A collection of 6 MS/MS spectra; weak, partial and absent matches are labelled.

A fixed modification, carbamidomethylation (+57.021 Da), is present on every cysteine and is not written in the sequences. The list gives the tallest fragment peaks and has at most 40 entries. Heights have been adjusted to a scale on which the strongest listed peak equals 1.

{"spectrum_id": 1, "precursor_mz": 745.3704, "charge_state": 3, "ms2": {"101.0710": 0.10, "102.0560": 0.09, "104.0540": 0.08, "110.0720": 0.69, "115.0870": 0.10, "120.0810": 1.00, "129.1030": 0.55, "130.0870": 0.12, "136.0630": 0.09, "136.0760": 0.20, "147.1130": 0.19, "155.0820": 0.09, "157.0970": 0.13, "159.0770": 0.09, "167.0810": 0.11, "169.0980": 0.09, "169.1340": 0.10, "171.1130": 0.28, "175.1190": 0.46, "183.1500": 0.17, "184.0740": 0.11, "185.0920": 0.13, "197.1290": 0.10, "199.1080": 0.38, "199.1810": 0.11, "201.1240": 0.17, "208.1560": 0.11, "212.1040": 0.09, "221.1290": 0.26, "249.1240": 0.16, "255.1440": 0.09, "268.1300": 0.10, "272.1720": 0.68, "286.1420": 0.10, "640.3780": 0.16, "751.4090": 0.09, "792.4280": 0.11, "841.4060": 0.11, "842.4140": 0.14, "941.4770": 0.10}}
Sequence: TPSPTGIVHAVS[+79.9663]THEGPITPR
Probability: 50%
Also possible: TPSPTGIVHAVST[+79.9663]HEGPITPR (20%); TPS[+79.9663]PTGIVHAVSTHEGPITPR (15%); other (15%)
The peaks do not settle the modification site.
From protein: RING-type E3 ubiquitin transferase (NCU06269, Q7SB71)
Taxon: Neurospora crassa
Fragment matches (best match):
  102.06 immonium E
  110.07 immonium H
  171.11 a2
  175.12 y1
  199.11 b2
  255.14 y2-NH3
  268.13 b3-H2O
  272.17 y2
  286.14 b3
  640.38 y6
  751.41 y7-H2O

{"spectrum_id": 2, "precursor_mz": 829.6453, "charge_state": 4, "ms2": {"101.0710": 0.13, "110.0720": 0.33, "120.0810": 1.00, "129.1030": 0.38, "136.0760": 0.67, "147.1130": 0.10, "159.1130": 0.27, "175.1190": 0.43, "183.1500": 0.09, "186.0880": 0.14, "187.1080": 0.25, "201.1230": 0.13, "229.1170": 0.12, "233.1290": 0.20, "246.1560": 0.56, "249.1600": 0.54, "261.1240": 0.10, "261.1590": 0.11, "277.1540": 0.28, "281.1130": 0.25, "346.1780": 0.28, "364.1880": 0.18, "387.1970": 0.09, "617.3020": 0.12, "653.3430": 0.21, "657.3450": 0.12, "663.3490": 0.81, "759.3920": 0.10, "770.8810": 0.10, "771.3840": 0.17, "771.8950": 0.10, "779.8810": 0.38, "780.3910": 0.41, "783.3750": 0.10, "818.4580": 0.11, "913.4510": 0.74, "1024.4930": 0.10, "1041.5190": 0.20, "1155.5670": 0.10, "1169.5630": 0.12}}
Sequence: IYSVGQPYPPRLS[+79.9663]PDTSAHQQPAQQQDAR
Probability: 75%
Also possible: IYSVGQPY[+79.9663]PPRLSPDTSAHQQPAQQQDAR (10%); other (15%)
The peaks do not settle the modification site.
From protein: protein-tyrosine-phosphatase (NCU05364, Q1K8L1)
Taxon: Neurospora crassa
Fragment matches (best match):
  101.07 immonium Q
  110.07 immonium H
  136.08 immonium Y
  159.11 int SV-CO
  175.12 y1
  186.09 int GQ
  187.11 int SV
  233.13 int PY-CO
  246.16 y2
  249.16 a2
  261.12 int PY
  277.15 b2
  346.18 b3-H2O
  364.19 b3
  617.30 y5
  783.38 y14++
  913.45 y8
  1024.49 y9-NH3
  1041.52 y9
  1155.57 y21-H3PO4++
  1169.56 y10

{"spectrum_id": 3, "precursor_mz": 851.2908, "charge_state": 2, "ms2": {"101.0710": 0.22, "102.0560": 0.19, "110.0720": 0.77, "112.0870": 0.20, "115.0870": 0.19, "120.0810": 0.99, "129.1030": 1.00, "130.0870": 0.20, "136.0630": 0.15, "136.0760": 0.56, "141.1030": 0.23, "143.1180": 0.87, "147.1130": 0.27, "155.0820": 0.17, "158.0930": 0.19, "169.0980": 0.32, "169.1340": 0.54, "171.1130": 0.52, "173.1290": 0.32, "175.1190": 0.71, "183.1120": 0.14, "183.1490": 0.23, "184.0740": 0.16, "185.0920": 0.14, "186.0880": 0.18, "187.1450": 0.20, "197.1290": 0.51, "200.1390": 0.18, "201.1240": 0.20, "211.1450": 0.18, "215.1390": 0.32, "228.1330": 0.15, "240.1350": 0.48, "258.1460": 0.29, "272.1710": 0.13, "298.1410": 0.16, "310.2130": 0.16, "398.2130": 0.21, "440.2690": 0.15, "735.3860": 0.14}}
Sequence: TPDRDY[+79.9663]S[+79.9663]GSSDGER
Probability: 10%
Also possible: TPDRDY[+79.9663]SGSS[+79.9663]DGER (10%); T[+79.9663]PDRDYS[+79.9663]GSSDGER (5%); T[+79.9663]PDRDYSGSS[+79.9663]DGER (5%); other (70%)
The peaks do not settle the modification site.
Fragment matches (best match):
  102.06 immonium E
  112.09 immonium R-NH3
  136.08 immonium Y
  158.09 y1-NH3
  171.11 a2
  175.12 y1

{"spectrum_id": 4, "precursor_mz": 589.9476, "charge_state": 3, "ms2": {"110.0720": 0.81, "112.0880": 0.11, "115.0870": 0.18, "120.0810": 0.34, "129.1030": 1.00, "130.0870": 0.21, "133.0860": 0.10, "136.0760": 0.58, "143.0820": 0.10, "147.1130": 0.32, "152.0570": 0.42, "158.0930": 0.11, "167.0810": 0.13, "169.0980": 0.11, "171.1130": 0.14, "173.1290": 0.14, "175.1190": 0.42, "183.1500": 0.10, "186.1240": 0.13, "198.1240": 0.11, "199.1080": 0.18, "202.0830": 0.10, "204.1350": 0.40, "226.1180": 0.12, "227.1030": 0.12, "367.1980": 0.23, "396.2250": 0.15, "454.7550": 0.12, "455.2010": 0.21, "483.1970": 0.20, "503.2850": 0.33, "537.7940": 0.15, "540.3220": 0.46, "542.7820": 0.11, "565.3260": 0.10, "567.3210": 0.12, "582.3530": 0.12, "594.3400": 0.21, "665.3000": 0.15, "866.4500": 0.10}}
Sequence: [-17.0265]-QAYHLS[+79.9663]PPQTPGRPR
Probability: 90%
Also possible: n/a
Precursor error: -2.5 ppm
Cleavages seen: 5 of 14
From protein: Ser/arg-related nuclear matrix protein (NCU03758, Q1K7B6)
Taxon: Neurospora crassa
Fragment matches:
  110.07 immonium H
  112.09 immonium R-NH3
  136.08 immonium Y
  158.09 y1-NH3
  175.12 y1
  454.76 y8++
  455.20 a4
  483.20 b4
  503.29 y9++
  537.79 y10-H3PO4++
  565.33 y5-NH3
  582.35 y5
  594.34 y11-H3PO4++
  665.30 b6-H3PO4

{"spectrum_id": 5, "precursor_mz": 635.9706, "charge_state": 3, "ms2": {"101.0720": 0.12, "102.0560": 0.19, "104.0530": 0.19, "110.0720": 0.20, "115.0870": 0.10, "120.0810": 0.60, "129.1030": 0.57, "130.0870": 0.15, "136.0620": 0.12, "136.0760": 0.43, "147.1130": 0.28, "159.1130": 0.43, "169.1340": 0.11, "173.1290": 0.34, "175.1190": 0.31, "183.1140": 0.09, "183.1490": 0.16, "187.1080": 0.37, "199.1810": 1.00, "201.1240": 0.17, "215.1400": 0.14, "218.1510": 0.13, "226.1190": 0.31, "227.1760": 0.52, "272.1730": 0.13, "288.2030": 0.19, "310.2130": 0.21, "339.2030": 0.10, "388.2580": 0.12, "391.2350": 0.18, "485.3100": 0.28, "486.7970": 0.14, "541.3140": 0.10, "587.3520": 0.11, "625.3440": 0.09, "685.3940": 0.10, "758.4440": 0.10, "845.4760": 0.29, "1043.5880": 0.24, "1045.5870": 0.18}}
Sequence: SVYSSTMELMEYPQIK
Probability: 90%
Also possible: n/a
Precursor error: -0.0 ppm
Cleavages seen: 4 of 15
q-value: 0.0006
From protein: Probable ATP-citrate synthase subunit 1 (B14D6.310, Q8X097)
Taxon: Neurospora crassa
Fragment matches:
  101.07 immonium Q
  102.06 immonium E
  104.05 immonium M
  129.10 y1-H2O
  130.09 y1-NH3
  136.08 immonium Y
  147.11 y1
  159.11 a2
  187.11 b2
  339.20 int PQI
  388.26 y3
  485.31 y4

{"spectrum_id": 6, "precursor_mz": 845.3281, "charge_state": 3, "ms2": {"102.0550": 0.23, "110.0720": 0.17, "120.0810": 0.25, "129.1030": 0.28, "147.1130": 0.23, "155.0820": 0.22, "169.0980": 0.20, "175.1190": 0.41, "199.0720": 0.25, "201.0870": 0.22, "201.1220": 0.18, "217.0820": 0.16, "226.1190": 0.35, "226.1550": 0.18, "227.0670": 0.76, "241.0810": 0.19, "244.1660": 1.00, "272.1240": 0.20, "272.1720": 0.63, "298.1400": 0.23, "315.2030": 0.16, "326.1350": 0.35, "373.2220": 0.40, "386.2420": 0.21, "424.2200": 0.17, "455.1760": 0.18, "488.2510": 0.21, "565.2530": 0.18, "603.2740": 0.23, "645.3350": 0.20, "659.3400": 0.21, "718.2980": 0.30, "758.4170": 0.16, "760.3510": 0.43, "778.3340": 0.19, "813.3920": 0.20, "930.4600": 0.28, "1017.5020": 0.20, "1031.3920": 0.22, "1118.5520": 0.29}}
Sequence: EAALGM[+15.9949]FPGAAEDEDS[+79.9663]EDDDTPR
Probability: 90%
Also possible: n/a
Precursor error: +5.9 ppm
Cleavages seen: 8 of 22
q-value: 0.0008
From protein: Na(+)/H(+) antiporter 2 (NCU00430, Q7RXS9)
Taxon: Neurospora crassa
Fragment matches:
  102.06 a1
  120.08 immonium F
  175.12 y1
  201.09 b2
  226.12 int PGA
  272.12 b3
  272.17 y2
  373.22 y3
  424.22 b5-H2O
  488.25 y4
  603.27 y5
  718.30 y6
  1031.39 y9-H3PO4

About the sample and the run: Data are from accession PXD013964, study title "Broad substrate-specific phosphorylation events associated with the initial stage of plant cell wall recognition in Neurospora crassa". This one is from Neurospora crassa. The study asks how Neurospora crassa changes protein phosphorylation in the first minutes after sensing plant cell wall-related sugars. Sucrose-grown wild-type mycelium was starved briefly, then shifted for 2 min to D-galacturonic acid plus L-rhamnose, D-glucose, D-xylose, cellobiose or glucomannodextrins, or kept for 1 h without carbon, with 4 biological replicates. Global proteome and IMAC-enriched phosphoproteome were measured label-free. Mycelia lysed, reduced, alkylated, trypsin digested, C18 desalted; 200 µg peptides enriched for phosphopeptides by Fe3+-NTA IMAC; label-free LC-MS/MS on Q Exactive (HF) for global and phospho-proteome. Protein digestion was performed with trypsin.